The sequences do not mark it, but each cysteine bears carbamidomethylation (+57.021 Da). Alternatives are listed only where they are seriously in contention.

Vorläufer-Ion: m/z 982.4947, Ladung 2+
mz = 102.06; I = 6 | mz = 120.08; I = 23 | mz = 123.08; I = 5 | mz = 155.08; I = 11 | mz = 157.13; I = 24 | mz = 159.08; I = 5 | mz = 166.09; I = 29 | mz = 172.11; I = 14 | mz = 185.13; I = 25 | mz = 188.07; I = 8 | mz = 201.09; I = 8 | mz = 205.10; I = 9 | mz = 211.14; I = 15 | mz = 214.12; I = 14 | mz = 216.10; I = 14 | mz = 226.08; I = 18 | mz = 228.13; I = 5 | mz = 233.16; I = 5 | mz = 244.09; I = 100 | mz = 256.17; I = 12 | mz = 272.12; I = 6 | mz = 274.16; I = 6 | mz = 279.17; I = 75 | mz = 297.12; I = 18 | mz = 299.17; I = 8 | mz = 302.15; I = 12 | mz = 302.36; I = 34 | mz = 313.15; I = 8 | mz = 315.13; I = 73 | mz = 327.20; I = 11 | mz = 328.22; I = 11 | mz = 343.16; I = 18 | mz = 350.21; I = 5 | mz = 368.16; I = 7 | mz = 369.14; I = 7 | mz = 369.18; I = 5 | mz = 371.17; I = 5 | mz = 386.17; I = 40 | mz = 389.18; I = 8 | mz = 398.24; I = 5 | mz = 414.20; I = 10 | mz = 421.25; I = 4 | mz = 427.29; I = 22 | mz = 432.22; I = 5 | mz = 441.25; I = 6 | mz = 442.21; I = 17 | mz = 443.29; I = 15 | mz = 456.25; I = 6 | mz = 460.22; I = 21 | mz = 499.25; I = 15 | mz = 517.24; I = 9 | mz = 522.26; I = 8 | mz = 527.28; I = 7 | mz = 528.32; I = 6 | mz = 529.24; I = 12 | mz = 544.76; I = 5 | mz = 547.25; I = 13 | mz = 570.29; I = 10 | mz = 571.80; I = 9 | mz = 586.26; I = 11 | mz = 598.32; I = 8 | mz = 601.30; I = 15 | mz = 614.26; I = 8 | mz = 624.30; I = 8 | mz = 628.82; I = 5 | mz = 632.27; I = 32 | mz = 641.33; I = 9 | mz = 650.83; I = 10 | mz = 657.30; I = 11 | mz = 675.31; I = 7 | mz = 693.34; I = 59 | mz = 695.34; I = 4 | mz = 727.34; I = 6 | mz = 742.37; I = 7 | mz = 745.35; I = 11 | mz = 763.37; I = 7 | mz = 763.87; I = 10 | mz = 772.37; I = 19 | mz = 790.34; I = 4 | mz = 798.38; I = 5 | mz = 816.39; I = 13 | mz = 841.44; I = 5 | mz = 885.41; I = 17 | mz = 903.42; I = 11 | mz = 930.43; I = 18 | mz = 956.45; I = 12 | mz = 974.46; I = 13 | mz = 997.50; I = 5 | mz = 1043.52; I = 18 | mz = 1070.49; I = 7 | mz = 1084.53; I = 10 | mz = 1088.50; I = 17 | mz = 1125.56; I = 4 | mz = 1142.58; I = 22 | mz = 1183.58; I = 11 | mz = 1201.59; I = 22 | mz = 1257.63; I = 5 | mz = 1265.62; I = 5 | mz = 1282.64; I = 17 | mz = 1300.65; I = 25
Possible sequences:
- GTPGFSGADLANLVNEAALF (prob. 0.99)
Molecular formula: C88H134N22O29
Backbone bonds with an ion: 15 of 19
Termini: one end was not made by the enzyme
Order not shown by the fragments: G1-T2, P3-G4, G7-A8, N15-E16
Peak annotations: 102.06: immonium E | 120.08: immonium F | 159.08: b2+ | 166.09: y1+ | 216.10: int(SGA) | 228.13: a3+ | 244.09: int(GAD) | 256.17: int(AAL) | 272.12: int(EAA) | 279.17: y2+ | 297.12: int(NEA-H2O) | 299.17: int(LAN) | 302.15: int(PGF) | 313.15: b4+ | 315.13: int(NEA) | 327.20: int(NLV) | 343.16: int(VNE) | 350.21: y3+ | 386.17: int(NEAA) | 389.18: int(PGFS) | 398.24: int(ANLV) | 414.20: int(DLAN) | 421.25: y4+ | 432.22: a5+ | 441.25: int(NLVN) | 442.21: b5-H2O+ | 456.25: int(LVNE) | 460.22: b5+ | 517.24: int(PGFSGA) | 529.24: b6-H2O+ | 547.25: b6+ | 586.26: b7-H2O+ | 657.30: b8-H2O+ | 675.31: b8+ | 790.34: b9+ | 885.41: b10-H2O+ | 903.42: b10+ | 956.45: b11-H2O+ | 974.46: b11+ | 1070.49: b12-H2O+ | 1088.50: b12+ | 1183.58: b13-H2O+ | 1201.59: b13+ | 1282.64: b14-H2O+ | 1300.65: b14+

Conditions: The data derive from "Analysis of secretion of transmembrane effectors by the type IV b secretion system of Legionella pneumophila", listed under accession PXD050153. The biological material was derived from Legionella pneumophila. The peptides come from proteins digested with trypsin. Instrument: Q Exactive; fragmentation: HCD.